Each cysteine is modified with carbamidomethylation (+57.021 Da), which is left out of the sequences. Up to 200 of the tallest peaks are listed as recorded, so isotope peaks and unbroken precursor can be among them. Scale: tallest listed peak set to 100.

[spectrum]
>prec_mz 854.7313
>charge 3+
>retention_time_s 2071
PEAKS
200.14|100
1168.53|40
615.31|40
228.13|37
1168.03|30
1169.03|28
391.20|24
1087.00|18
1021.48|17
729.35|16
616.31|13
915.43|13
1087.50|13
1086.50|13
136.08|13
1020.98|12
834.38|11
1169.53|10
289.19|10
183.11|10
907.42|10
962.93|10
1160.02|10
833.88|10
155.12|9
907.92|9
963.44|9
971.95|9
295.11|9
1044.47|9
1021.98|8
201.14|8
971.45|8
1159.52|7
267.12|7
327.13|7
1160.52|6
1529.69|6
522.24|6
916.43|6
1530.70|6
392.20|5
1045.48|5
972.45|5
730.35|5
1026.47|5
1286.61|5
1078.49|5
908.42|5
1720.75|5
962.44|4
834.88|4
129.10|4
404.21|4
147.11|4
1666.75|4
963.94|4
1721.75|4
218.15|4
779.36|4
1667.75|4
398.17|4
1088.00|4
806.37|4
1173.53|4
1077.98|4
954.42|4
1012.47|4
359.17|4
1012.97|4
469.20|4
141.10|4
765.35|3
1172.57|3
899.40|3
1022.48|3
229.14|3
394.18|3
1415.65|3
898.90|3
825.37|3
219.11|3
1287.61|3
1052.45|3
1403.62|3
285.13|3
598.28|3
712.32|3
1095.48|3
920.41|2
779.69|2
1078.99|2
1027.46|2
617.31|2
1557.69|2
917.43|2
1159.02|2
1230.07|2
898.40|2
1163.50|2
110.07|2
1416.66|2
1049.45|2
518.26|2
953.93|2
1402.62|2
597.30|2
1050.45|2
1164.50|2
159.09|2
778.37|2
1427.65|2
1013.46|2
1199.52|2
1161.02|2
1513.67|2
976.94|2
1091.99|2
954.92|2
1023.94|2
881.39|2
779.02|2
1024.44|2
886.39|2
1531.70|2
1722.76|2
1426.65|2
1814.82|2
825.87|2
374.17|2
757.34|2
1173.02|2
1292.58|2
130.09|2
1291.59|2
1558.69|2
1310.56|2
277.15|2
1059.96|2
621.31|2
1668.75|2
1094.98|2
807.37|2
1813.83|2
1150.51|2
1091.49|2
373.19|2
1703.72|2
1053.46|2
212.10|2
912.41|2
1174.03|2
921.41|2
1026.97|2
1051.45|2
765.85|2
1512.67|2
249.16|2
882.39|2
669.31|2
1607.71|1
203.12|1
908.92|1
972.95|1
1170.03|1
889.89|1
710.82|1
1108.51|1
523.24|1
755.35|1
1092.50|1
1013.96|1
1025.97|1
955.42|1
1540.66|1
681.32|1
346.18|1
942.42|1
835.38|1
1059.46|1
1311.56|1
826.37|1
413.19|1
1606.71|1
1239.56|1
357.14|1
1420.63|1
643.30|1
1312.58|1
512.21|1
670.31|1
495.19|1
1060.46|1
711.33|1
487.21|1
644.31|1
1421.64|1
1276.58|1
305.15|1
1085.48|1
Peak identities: [(147.11, "y1"), (218.15, "y2"), (289.19, "y3"), (404.21, "y4"), (518.26, "y5"), (615.31, "y6"), (729.35, "y7"), (915.43, "y8"), (1044.47, "y9"), (1172.57, "y10"), (1286.61, "y11"), (1415.65, "y12"), (1529.69, "y13"), (765.35, "y13^2+"), (1666.75, "y14"), (833.88, "y14^2+"), (1813.83, "y15"), (907.42, "y15^2+"), (971.45, "y16^2+"), (1020.98, "y17^2+"), (1086.50, "y18^2+"), (1168.03, "y19^2+"), (779.02, "y19^3+"), (228.13, "b2"), (391.20, "b3"), (522.24, "b4"), (621.31, "b5"), (1276.58, "b10"), (1173.02, "b19^2+"), (129.10, "y1-H2O"), (130.09, "y1-NH3"), (597.30, "y6-H2O"), (598.28, "y6-NH3"), (712.32, "y7-NH3"), (898.40, "y8-NH3"), (1026.47, "y9-H2O"), (1512.67, "y13-NH3"), (825.37, "y14-NH3^2+"), (898.90, "y15-NH3^2+"), (962.44, "y16-H2O^2+"), (962.93, "y16-NH3^2+"), (1012.47, "y17-NH3^2+"), (1077.98, "y18-NH3^2+"), (1159.02, "y19-H2O^2+"), (1159.52, "y19-NH3^2+"), (373.19, "b3-H2O"), (374.17, "b3-NH3"), (200.14, "a2"), (212.10, "int NP"), (249.16, "int IY-CO"), (267.12, "int YM-CO"), (277.15, "int IY"), (285.13, "int FH"), (295.11, "int YM"), (327.13, "int PND"), (359.17, "int MVQ"), (394.18, "int YMV"), (398.17, "int PNDA"), (413.19, "int QFH"), (469.20, "int PNDAA"), (495.19, "int HNEN"), (110.07, "immonium H"), (136.08, "immonium Y"), (159.09, "immonium W"), (201.14, "a2 M+1"), (229.14, "b2 M+1"), (392.20, "b3 M+1"), (523.24, "b4 M+1"), (616.31, "y6 M+1"), (617.31, "y6 M+2"), (730.35, "y7 M+1"), (765.85, "y13^2+ M+1"), (779.36, "y19^3+ M+1"), (779.69, "y19^3+ M+2"), (834.38, "y14^2+ M+1"), (834.88, "y14^2+ M+2"), (835.38, "y14^2+ M+3"), (899.40, "y15-NH3^2+ M+1"), (907.92, "y15^2+ M+1"), (908.42, "y15^2+ M+2"), (908.92, "y15^2+ M+3"), (916.43, "y8 M+1"), (917.43, "y8 M+2"), (963.44, "y16-NH3^2+ M+1"), (963.94, "y16-NH3^2+ M+2"), (971.95, "y16^2+ M+1"), (972.45, "y16^2+ M+2"), (972.95, "y16^2+ M+3"), (1012.97, "y17-NH3^2+ M+1"), (1021.48, "y17^2+ M+1"), (1021.98, "y17^2+ M+2"), (1022.48, "y17^2+ M+3"), (1045.48, "y9 M+1"), (1078.49, "y18-NH3^2+ M+1"), (1078.99, "y18-NH3^2+ M+2"), (1087.00, "y18^2+ M+1"), (1087.50, "y18^2+ M+2"), (1088.00, "y18^2+ M+3"), (1160.02, "y19-NH3^2+ M+1"), (1160.52, "y19-NH3^2+ M+2"), (1161.02, "y19-NH3^2+ M+3"), (1168.53, "y19^2+ M+1"), (1169.03, "y19^2+ M+2"), (1169.53, "y19^2+ M+3"), (1287.61, "y11 M+1"), (1416.66, "y12 M+1"), (1513.67, "y13-NH3 M+1"), (1530.70, "y13 M+1"), (1531.70, "y13 M+2"), (1667.75, "y14 M+1"), (1668.75, "y14 M+2"), (1814.82, "y15 M+1")]
Peptide candidates:
1) NIYMVQFHNENKEWNPNDAAK	very high, 99%
Modified residues: none | Molecular formula: C113H164N32O35S | Monoisotopic mass: 2561.1758 Da | Mass error: -1.4 ppm | Intensity explained: 82% | Bonds covered: 19 of 20 | Neutral mass: 2561.172 Da

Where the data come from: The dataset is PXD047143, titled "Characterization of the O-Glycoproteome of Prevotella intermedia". Species: Prevotella intermedia ATCC 25611 = DSM 20706. Recorded for this sample: strain: ATCC 25611. Cleavage enzyme: trypsin. Spectrometer: Orbitrap Fusion Lumos.